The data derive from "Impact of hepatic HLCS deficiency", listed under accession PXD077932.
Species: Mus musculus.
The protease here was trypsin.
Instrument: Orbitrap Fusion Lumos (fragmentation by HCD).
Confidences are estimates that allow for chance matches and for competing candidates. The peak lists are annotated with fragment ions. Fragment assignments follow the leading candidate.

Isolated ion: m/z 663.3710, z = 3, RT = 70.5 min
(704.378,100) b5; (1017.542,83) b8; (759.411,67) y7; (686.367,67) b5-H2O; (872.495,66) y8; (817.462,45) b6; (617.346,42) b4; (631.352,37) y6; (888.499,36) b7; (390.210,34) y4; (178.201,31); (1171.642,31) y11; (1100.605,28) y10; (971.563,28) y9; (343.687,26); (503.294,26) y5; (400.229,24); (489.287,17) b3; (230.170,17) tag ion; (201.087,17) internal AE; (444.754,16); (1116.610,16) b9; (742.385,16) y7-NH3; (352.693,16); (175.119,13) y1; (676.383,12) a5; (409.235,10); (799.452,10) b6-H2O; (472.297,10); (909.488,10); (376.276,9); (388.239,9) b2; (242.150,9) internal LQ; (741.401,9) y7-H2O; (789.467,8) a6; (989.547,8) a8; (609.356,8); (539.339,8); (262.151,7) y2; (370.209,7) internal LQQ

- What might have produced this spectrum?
  [+229.1629]-ASTQSLAEVLQQLGASR
Chance of being right: 99%